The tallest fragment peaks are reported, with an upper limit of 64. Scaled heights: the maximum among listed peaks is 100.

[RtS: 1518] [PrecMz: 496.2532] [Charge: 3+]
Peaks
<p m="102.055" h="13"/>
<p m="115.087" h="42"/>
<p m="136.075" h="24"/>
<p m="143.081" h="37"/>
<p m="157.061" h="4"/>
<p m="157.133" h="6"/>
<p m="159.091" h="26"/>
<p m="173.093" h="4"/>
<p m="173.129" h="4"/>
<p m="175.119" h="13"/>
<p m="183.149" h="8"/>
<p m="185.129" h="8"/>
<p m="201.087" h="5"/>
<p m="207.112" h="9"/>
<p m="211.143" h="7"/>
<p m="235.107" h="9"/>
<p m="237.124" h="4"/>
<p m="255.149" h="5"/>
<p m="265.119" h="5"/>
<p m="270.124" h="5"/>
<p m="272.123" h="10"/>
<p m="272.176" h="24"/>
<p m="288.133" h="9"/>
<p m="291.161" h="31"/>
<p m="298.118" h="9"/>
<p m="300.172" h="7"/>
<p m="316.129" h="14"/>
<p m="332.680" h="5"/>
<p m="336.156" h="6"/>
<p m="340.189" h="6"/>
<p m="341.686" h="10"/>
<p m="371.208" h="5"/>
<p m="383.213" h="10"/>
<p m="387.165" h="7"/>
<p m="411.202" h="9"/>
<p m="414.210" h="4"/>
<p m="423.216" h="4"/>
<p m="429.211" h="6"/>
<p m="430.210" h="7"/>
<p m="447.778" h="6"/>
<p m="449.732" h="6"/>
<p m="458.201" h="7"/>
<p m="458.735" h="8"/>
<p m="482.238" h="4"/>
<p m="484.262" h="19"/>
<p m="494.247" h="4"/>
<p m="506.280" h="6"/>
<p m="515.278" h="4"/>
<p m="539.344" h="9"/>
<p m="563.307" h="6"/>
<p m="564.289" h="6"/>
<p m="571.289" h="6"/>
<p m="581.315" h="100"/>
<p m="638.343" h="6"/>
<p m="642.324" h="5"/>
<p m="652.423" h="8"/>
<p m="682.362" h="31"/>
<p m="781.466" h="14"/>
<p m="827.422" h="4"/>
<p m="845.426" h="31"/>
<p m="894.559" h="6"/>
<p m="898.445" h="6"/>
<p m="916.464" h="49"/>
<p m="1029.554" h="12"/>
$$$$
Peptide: AAEWIAYTPTAHR 99%
Elemental formula: C68H99N19O19
Error: +0.9 ppm
Matched intensity: 87%
Bond coverage: 10 of 12
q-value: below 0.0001
Protein: Leucine--tRNA ligase (leuS, B2UM29)
Residues: 505-517
Taxon: Akkermansia muciniphila
Neutral mass: 1485.738 Da
Residues the ladder does not order: A11-H12
Assignments: y5 581.32, y8 916.46, a2 115.09, b2 143.08, y7 845.43, y6 682.36, y5(2+) 291.16, imm. W 159.09, imm. Y 136.08, internal-WI-CO 272.18, y4 484.26, internal-EW 316.13, imm. E 102.06, y1 175.12, y9 1029.55, y3 383.21, b3 272.12, y6(2+) 341.69, internal-EW-CO 288.13, internal-EWI-H2O 411.20, internal-AY-CO 207.11, internal-EW-H2O 298.12, internal-AY 235.11, internal-IA 185.13, y8(2+) 458.74, internal-AEW 387.17, b4 458.20, internal-WI 300.17, a4 430.21, y8-H2O(2+) 449.73, internal-AYT 336.16, y5-NH3 564.29, y5-H2O 563.31, internal-IA-CO 157.13, b5 571.29, internal-EWI 429.21, y8-H2O 898.45, internal-YT 265.12, internal-AE 201.09, b6 642.32, y6-H2O(2+) 332.68, internal-WIA 371.21, y9(2+) 515.28, y7-H2O(2+) 414.21, y7-H2O 827.42, internal-YT-CO 237.12, y7(2+) 423.22, internal-TA 173.09

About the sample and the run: Taxon: Akkermansia muciniphila ATCC BAA-835. Proteins were subjected to digestion with trypsin. Fragmentation was carried out by HCD, with Orbitrap Exploris 480 as the instrument.